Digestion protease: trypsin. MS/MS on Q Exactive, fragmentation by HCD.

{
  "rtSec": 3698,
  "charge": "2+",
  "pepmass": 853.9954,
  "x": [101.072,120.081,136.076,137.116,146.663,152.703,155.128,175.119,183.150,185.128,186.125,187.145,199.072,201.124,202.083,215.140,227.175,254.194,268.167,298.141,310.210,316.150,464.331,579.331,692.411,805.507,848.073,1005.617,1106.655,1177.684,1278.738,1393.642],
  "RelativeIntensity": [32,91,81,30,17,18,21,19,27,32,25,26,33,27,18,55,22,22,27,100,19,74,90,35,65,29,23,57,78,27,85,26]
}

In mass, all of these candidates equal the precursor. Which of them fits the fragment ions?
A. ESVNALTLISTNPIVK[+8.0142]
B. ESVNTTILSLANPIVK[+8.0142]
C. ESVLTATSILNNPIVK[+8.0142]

C, that is, ESVLTATSILNNPIVK[+8.0142].

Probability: 99%
Ion assignments: 155.128 [y(1)], 254.194 [y(2)], 464.331 [y(4)], 692.411 [y(6)], 805.507 [y(7)], 1005.617 [y(9)], 1106.655 [y(10)], 1177.684 [y(11)], 1278.738 [y(12)], 316.150 [b(3)], 137.116 [y(1)-H2O], 199.072 [b(2)-H2O], 298.141 [b(3)-H2O], 187.145 [int. LT-CO], 201.124 [int. SI], 215.140 [int. LT], 227.175 [int. IL], 310.210 [int. PIV]